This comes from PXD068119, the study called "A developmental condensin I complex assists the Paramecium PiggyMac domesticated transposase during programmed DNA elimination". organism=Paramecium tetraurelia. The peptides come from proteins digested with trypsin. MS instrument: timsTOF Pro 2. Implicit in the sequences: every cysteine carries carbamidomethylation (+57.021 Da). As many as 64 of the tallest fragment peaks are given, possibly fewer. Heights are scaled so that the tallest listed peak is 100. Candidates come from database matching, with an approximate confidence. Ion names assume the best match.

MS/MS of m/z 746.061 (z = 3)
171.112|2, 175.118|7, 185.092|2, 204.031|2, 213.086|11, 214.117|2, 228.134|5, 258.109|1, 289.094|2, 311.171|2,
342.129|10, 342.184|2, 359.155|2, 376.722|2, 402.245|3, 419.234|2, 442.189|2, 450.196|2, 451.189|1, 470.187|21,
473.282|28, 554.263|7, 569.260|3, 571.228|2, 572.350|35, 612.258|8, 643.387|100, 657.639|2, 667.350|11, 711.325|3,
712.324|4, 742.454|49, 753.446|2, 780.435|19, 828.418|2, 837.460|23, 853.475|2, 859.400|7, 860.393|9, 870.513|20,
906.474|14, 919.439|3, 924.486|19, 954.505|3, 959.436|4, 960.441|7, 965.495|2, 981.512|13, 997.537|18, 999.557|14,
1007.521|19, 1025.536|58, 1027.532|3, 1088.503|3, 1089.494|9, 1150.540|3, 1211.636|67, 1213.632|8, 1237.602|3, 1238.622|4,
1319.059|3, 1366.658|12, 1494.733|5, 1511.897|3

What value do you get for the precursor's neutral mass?
The neutral mass is 2235.161 Da, from (m/z − 1.00728) × 3.

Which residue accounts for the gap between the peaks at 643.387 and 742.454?
The step is 99.067; valine (V) has residue mass 99.068 and matches it.

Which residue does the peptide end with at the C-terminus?
R, arginine.

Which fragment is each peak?
175.118: y1
402.245: y3
473.282: y4
572.350: y5
643.387: y6
742.454: y7
870.513: y8
999.557: y9
1211.636: y11
342.184: b3
554.263: b5
667.350: b6
780.435: b7
837.460: b8
419.234: b8²⁺
924.486: b9
1025.536: b10
1366.658: b13
906.474: b9-H2O
1007.521: b10-H2O
997.537: a10
171.112: int. LG
185.092: int. PD-CO
213.086: int. PD
228.134: int. QV
258.109: int. EQ
342.129: int. PDE
470.187: int. PDEQ

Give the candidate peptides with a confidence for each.
ANRPDLLGSTPDEQVAVAQVR [0.99]